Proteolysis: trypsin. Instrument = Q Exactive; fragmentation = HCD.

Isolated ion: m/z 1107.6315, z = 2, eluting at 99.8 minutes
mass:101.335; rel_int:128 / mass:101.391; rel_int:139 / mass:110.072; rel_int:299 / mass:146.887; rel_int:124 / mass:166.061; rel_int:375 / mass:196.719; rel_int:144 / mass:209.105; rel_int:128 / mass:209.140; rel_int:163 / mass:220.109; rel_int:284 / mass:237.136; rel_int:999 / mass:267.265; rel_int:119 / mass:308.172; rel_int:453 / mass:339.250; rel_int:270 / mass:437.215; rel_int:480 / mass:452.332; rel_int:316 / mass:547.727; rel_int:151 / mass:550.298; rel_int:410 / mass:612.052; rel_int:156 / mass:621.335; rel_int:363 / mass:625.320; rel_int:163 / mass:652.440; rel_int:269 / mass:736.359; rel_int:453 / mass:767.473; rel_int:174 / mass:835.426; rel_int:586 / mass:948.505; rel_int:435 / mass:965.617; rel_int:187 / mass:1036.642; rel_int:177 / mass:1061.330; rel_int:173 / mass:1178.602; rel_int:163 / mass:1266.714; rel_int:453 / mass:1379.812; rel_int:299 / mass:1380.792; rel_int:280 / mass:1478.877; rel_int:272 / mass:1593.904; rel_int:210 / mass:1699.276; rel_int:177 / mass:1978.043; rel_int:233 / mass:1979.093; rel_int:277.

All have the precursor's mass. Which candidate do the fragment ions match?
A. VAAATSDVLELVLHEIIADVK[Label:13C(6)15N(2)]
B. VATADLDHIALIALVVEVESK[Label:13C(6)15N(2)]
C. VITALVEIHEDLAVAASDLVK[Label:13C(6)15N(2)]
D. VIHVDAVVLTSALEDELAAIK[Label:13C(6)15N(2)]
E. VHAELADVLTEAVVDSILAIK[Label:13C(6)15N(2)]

Chosen: E (VHAELADVLTEAVVDSILAIK[Label:13C(6)15N(2)]).

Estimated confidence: 0.99
Fragment annotation: immonium H 110.07, a2 209.14, b2 237.14, b3 308.17, y3 339.25, b4 437.22, y4 452.33, b5 550.30, b6 621.34, b12++ 625.32, y6 652.44, b7 736.36, y7 767.47, b8 835.43, b9 948.51, y9 965.62, y10 1036.64, b11 1178.60, y12 1266.71, y13 1379.81, y14 1478.88, y15 1593.90